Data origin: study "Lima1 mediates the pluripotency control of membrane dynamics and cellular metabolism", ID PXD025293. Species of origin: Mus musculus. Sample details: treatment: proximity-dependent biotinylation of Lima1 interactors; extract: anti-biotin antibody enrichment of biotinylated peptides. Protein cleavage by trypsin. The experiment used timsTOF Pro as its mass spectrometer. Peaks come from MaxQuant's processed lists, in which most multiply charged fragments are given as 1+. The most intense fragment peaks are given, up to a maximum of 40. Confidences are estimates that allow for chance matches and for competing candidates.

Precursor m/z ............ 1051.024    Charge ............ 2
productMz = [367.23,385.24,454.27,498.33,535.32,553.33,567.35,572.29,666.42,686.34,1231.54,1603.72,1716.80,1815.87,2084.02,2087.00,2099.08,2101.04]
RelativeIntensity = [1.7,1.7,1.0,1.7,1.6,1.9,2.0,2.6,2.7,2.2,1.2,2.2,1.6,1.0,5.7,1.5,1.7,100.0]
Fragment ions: y4 = 572.29, y5 = 686.34, y10 = 1231.54, y13 = 1603.72, y14 = 1716.80, y15 = 1815.87, b4 = 385.24, b5 = 498.33, b4-H2O = 367.23, b6-H2O = 567.35, b7-H2O = 666.42, prec = 2101.04
ID: LATVISVWNSDTQNPYHR (confidence 90%)
Theoretical neutral mass: 2100.0389 Da
Intensity explained: 90%
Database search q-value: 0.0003
Protein match: Gem (Nuclear organelle) associated protein 4 (Gemin4, Q6P6L6)
Protein positions: 269-286
Organism: Mus musculus
Order not fixed by the main ion series: L1-T3, S6-W8, N9-Q13, P15-R18